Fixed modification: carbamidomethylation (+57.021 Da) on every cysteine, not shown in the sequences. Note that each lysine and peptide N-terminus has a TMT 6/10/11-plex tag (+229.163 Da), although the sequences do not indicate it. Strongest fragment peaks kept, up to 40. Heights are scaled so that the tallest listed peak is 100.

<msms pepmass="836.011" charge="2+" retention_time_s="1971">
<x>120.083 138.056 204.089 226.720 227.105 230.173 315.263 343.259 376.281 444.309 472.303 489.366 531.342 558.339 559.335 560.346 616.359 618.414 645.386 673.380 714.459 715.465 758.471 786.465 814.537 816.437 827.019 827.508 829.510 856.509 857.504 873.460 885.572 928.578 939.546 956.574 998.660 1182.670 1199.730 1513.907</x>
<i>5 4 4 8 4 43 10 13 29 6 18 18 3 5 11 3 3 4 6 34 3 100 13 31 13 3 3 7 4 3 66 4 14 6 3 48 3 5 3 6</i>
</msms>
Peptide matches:
1. LESNIAVPEIK (90%)
Molecular formula: C70[13C]8H133N15[15N]2O22
Order taken from the database: none
Annotation: int PE (227.11), intact tag (230.17), a1 (315.26), b1 (343.26), y1 (376.28), a2 (444.31), b2 (472.30), y2 (489.37), a3 (531.34), b3 (559.34), b3 isotope (560.35), y3 (618.41), a4 (645.39), b4 (673.38), y4 (715.47), a5 (758.47), b5 (786.47), y5 (814.54), precursor-H2O(2+) (827.02), precursor-NH3(2+) (827.51), a6 (829.51), b6 (857.50), y6 (885.57), a7 (928.58), b7-NH3 (939.55), b7 (956.57), y7 (998.66), b9 (1182.67), y9 (1199.73)

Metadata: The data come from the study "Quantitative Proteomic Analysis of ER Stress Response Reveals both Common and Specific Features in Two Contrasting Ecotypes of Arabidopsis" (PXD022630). The material is from Arabidopsis thaliana. Digest: trypsin. Which instrument and fragmentation? Q Exactive and HCD.